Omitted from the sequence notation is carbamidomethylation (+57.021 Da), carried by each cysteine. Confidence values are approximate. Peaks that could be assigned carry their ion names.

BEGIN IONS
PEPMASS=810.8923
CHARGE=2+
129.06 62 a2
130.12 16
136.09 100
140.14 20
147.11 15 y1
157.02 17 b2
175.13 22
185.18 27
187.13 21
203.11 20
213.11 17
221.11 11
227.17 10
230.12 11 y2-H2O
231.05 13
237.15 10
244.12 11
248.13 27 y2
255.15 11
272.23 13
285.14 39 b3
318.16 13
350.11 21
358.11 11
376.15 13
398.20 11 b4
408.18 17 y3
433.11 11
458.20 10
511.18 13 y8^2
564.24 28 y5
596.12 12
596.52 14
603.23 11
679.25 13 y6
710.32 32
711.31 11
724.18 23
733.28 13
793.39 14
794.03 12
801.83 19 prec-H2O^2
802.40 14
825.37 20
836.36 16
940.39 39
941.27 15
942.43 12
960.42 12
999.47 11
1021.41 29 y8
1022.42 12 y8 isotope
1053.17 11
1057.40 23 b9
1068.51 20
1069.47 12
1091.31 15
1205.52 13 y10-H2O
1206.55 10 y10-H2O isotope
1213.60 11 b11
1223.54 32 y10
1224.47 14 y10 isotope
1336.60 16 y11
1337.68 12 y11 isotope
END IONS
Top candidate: GVQLSDWRDGVCTK
Chance of being right: 0.99
Modified residues: only the fixed ones
Chemical formula: C68H109N21O23S
Monoisotopic mass: 1619.7726 Da
Precursor error: -1.6 ppm
Bond coverage: 9 of 13
Protein's organism: Homo sapiens
Observed mass: 1619.770 Da
Order taken from the database: G1-V2, S5-D6, W7-R8, G10-V11

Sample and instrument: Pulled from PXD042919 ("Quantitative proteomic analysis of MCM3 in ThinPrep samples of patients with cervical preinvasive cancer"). Species of origin: Homo sapiens. Sample conditions: material: cervical cytology cells (ThinPrep liquid-based sample); method: Orbitrap Fusion Lumos, DDA. Proteolysis was carried out with trypsin. The fragment scans are low resolution (about ±0.5 m/z).